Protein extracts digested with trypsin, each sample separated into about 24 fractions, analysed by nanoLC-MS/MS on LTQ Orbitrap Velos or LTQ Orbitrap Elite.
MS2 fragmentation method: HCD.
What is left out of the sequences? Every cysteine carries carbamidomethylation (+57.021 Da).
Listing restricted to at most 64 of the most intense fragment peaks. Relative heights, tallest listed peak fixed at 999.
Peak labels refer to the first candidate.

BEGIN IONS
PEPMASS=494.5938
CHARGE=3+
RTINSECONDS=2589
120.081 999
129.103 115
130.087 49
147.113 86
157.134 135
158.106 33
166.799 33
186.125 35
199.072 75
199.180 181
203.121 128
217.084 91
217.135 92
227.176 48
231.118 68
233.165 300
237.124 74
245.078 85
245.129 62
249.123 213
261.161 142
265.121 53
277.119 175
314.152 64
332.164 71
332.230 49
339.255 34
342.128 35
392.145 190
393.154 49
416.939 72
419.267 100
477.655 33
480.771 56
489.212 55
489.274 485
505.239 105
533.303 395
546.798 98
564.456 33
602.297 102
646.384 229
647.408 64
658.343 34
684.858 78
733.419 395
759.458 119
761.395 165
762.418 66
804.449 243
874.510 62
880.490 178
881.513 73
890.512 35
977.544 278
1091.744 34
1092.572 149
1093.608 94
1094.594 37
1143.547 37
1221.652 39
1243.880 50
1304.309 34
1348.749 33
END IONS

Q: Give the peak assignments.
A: imm F 120.081; y1-H2O+ 129.103; y1-NH3+ 130.087; y1+ 147.113; y3-NH3++ 158.106; int GK 186.125; int ED-CO 217.084; int PF-CO 217.135; a2+ 233.165; int ED 245.078; int PF 245.129; int FE-CO 249.123; b2+ 261.161; int FE 277.119; int PFS-H2O 314.152; int PFS 332.164; y3+ 332.230; int EDP 342.128; int FED 392.145; y4+ 419.267; y9++ 489.274; b4+ 505.239; y5+ 533.303; y10++ 546.798; y11-H2O++ 602.297; y6+ 646.384; y7+ 733.419; y8+ 880.490; y9+ 977.544; y10+ 1092.572

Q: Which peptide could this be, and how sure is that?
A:
1. IFEDPFSINSGKK [confident, 99%]

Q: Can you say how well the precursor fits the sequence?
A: The m/z should be 494.5927 in theory, so the error is +2.3 ppm.

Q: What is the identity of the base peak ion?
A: The ion imm F accounts for m/z 120.081: the immonium ion of phenylalanine.

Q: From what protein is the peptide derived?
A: Integrin alpha-1 (ITGA1, P56199), residues 1034 to 1046.

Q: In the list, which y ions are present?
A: y1, y3, y4, y5, y6, y7, y8, y9 and y10.